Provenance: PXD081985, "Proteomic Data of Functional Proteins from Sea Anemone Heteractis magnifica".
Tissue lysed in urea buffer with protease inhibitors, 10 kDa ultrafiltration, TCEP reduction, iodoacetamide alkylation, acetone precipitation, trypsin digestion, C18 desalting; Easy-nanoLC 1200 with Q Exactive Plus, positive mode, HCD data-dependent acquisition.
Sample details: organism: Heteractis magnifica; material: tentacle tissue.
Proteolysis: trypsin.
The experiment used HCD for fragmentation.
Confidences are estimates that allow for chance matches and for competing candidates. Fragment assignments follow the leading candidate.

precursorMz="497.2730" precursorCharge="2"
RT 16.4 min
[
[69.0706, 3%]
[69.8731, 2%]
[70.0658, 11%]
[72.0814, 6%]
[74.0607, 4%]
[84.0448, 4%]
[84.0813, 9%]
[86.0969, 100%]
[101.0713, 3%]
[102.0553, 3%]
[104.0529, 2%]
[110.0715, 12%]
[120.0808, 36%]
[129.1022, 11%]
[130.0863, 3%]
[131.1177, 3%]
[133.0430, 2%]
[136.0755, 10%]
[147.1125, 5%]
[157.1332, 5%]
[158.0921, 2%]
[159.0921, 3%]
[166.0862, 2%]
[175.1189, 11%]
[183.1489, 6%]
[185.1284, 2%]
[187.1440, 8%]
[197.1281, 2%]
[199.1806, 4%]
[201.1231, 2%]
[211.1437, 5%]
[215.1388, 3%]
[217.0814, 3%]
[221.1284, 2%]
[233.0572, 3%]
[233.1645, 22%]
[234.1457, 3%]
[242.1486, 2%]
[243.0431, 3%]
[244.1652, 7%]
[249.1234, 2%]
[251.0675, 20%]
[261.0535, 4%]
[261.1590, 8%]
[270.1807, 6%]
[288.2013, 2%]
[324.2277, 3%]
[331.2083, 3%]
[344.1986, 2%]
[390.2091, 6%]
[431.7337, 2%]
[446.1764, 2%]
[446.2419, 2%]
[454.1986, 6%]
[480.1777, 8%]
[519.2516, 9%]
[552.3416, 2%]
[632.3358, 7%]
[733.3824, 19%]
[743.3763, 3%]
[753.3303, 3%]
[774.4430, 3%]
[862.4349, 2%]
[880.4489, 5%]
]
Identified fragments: 74.0607 -> immonium T, 84.0448 -> immonium E-H2O, 86.0969 -> immonium L/I, 101.0713 -> immonium Q, 102.0553 -> immonium E, 120.0808 -> immonium F, 158.0921 -> y1-NH3, 175.1189 -> y1, 187.1440 -> internal TI-CO, 197.1281 -> internal TI-H2O, 215.1388 -> internal TI, 217.0814 -> internal ES, 221.1284 -> internal FT-CO, 233.1645 -> a2, 249.1234 -> internal FT, 261.1590 -> b2, 344.1986 -> b3-H2O, 390.2091 -> y3, 519.2516 -> y4, 632.3358 -> y5, 733.3824 -> y6, 862.4349 -> y7-H2O, 880.4489 -> y7
Best match: IFTIESQR (confident)
Chemical formula: C44H72N12O14
Precursor mass error: +2.4 ppm
Matched intensity: 57%
Precursor neutral mass: 992.531 Da
Order not fixed by the main ion series: S6-Q7